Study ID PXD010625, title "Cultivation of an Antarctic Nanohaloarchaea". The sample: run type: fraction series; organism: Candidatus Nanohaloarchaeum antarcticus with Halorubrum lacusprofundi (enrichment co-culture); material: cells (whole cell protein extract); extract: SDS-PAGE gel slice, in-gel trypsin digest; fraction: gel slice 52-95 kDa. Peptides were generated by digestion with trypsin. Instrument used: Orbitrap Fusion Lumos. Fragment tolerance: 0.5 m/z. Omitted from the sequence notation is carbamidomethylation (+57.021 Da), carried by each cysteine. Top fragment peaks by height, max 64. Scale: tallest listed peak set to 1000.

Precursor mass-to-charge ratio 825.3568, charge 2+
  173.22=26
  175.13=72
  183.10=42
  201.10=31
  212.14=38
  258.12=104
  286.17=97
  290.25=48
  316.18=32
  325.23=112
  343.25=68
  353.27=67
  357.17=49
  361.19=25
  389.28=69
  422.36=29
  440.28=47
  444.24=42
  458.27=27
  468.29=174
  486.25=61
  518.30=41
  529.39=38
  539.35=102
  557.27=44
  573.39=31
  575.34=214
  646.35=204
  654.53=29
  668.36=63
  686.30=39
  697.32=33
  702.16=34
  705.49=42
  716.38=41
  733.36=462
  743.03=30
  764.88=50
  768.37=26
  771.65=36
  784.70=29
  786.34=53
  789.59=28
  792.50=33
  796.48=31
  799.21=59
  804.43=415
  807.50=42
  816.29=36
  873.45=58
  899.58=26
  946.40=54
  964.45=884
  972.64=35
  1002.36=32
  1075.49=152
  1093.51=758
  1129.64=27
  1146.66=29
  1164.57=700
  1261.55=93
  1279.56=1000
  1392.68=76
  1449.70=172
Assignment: EAGLDAECASAGEVDR
Assignment confidence: confident, 99%
Modified residues: only the fixed ones
Elemental formula: C64H104N20O29S
Monoisotopic mass: 1648.6999 Da
Explained intensity: 83%
Measured neutral mass: 1648.699 Da
Residues the ladder does not order: E1-A2
What each peak is:
  173.22 a2
  175.13 y1
  183.10 b2-H2O
  201.10 b2
  258.12 b3
  290.25 y2
  343.25 a4
  353.27 b4-H2O
  389.28 y3
  458.27 a5
  468.29 b5-H2O
  486.25 b5
  518.30 y4
  529.39 a6
  539.35 b6-H2O
  575.34 y5
  646.35 y6
  668.36 b7-H2O
  686.30 b7
  733.36 y7
  786.34 y8-H2O
  804.43 y8
  946.40 y9-H2O
  964.45 y9
  1075.49 b11
  1093.51 y10
  1164.57 y11
  1261.55 b13
  1279.56 y12
  1392.68 y13
  1449.70 y14